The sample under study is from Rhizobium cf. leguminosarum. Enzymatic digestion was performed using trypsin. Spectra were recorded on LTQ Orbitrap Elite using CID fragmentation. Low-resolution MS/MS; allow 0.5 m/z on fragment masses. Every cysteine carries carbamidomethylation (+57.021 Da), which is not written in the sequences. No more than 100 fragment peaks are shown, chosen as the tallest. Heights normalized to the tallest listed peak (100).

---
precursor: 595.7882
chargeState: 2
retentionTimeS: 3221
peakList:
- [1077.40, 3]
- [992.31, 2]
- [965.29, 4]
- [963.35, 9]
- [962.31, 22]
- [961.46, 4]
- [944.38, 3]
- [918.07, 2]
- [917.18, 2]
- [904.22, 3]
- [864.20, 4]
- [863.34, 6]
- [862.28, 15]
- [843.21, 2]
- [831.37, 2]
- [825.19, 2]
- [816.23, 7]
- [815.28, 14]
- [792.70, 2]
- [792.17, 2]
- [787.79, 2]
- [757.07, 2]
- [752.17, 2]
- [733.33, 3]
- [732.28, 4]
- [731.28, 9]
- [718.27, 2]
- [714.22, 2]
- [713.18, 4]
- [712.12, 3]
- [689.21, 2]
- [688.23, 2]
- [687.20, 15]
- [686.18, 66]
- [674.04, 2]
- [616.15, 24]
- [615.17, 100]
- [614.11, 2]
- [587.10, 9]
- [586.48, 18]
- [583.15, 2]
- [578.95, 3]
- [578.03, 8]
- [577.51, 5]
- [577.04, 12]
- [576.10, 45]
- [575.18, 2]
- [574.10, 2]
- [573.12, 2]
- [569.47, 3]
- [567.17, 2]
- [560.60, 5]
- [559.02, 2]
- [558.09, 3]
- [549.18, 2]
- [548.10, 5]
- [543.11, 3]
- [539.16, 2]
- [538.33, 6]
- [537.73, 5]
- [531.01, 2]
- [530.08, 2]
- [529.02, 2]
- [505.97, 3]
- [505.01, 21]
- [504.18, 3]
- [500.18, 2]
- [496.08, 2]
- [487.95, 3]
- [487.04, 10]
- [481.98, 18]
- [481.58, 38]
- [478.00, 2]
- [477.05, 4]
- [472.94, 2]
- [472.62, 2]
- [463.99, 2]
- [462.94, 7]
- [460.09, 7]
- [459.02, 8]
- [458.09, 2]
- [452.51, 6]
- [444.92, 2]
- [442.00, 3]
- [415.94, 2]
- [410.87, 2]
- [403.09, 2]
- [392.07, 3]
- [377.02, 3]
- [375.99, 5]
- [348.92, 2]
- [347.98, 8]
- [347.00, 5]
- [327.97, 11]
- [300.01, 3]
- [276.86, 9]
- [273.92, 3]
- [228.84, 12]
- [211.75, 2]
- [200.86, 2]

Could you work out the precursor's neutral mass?
The calculation (m/z − 1.00728) × 2 returns 1189.562 Da.

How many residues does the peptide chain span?
10 residues long.

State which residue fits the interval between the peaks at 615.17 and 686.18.
Subtraction gives 71.01, which matches the residue mass of alanine (A) (71.04).

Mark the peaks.
mz,ion
403.09,y3 +EVR
615.17,y5 +PD
686.18,y6 +A
815.28,y7 +E
962.31,y8 +F
481.58,y8++
1077.40,y9 +D
228.84,b2 +LD
375.99,b3 +F
505.01,b4 +E
576.10,b5 +A
917.18,b8 +PDE
944.38,y8-H2O
487.04,b4-H2O
558.09,b5-H2O
347.98,a3
477.05,a4
548.10,a5
586.48,parent-H2O++
487.95,b4-H2O isotope
505.97,b4 isotope
577.04,b5 isotope
616.15,y5 isotope
687.20,y6 isotope
816.23,y7 isotope
963.35,y8 isotope

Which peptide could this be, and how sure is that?
1. LDFEAPDEVR 99%